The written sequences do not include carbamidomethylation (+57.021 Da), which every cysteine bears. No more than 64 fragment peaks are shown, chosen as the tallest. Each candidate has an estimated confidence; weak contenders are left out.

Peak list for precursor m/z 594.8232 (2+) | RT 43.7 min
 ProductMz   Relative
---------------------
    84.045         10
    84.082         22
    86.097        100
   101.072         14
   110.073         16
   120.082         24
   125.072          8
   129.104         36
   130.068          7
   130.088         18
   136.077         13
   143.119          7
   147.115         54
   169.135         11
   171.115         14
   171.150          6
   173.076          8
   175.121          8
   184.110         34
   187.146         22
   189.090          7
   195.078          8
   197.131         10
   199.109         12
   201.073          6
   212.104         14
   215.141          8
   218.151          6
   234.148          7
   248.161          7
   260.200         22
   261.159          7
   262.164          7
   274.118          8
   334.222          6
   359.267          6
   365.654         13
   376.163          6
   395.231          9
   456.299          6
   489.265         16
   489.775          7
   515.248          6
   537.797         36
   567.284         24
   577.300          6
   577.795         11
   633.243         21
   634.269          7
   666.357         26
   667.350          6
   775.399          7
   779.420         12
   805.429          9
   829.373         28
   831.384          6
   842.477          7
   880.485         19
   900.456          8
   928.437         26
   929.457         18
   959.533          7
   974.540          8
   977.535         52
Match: NPPTLVGDFTK [0.99]
Chemical formula: C54H85N13O17
Intensity explained: 59%
Bonds covered: 9 of 10
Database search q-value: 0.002
From protein: Serine/threonine-protein kinase 26 (STK26, Q9P289)
Position in protein: 235-245
Organism: Homo sapiens
Neutral mass: 1187.632 Da
Peptide ends: one end was not made by the enzyme
Annotation: 147.12 [y1], 248.16 [y2], 395.23 [y3], 567.28 [y5], 666.36 [y6], 779.42 [y7], 880.49 [y8], 977.54 [y9], 489.27 [y9(2+)], 537.80 [y10(2+)], 212.10 [b2], 129.10 [y1-18], 130.09 [y1-17], 959.53 [y9-18], 195.08 [b2-17], 184.11 [a2], 171.12 [internal-PT-28], 187.15 [internal-TL-28], 197.13 [internal-TL-18], 199.11 [internal-PT], 215.14 [internal-TL], 84.08 [immonium K-17], 86.10 [immonium L/I], 120.08 [immonium F]

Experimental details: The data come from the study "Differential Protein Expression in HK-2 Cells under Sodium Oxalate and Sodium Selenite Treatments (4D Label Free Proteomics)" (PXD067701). Source species: Homo sapiens. Sample details: strain: HK-2; material: cells; treatment: sodium oxalate. The sample was digested using trypsin. Setup: Q Exactive, HCD.